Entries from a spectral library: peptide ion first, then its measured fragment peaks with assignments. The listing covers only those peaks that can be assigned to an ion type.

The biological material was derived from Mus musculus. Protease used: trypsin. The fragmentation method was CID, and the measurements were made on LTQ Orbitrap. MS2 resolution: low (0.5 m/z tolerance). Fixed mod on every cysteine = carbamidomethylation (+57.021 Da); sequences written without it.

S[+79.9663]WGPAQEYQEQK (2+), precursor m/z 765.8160
mass 716.81 rel 100 id parent-H3PO4++, mass 824.36 rel 11 id y6+, mass 1177.57 rel 9 id y10+, mass 589.21 rel 8 id y10++, mass 695.45 rel 8 id y5+, mass 560.72 rel 8 id y9++, mass 901.30 rel 7 id b8-H3PO4+, mass 404.17 rel 5 id y3+,
mass 1120.42 rel 5 id y9+, mass 1158.40 rel 4 id b10-H3PO4+, mass 1121.31 rel 3 id y9+ 13C, mass 411.11 rel 2 id b3+, mass 836.24 rel 2 id b7+, mass 256.09 rel 2 id b2-H3PO4+
ID confidence: 99%